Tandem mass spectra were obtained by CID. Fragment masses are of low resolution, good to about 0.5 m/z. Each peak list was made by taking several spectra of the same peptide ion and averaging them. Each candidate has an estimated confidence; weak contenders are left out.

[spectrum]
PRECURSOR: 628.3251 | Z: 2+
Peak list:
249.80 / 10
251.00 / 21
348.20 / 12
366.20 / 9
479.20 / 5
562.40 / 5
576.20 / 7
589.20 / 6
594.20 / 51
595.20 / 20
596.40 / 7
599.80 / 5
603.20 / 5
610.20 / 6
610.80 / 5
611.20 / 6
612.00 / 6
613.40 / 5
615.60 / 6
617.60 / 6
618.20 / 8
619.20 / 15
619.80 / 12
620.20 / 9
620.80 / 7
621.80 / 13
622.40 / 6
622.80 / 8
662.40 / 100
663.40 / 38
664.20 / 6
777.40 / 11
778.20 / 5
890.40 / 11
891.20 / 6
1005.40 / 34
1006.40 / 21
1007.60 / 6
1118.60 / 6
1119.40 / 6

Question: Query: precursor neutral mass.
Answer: 1254.636 Da, i.e. (m/z − 1.00728) × 2.

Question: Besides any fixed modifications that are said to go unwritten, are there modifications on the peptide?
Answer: Modifications to report: none.

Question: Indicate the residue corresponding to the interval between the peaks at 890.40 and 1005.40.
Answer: Gap of 115.00 observed, consistent with residue mass 115.03 for aspartate (D).

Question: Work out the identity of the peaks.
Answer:
| m/z | ion |
|---|---|
| 662.40 | y5 |
| 777.40 | y6 |
| 890.40 | y7 |
| 1005.40 | y8 |
| 1118.60 | y9 |
| 251.00 | b2 |
| 366.20 | b3 |
| 479.20 | b4 |
| 594.20 | b5 |
| 348.20 | b3-18 |
| 576.20 | b5-18 |
| 619.20 | precursor-18^2 |
| 595.20 | b5 M+1 |
| 663.40 | y5 M+1 |
| 1006.40 | y8 M+1 |

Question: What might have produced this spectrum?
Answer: HLDIDPNLYR
Reliability: 0.99
Other possibilities: -

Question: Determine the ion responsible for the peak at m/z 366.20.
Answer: Assignment for m/z 366.20: b3, i.e. the first 3 residues (HLD), charge 1+.

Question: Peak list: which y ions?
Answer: y5, y6, y7, y8 and y9.

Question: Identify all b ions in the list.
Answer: b2, b3, b4 and b5.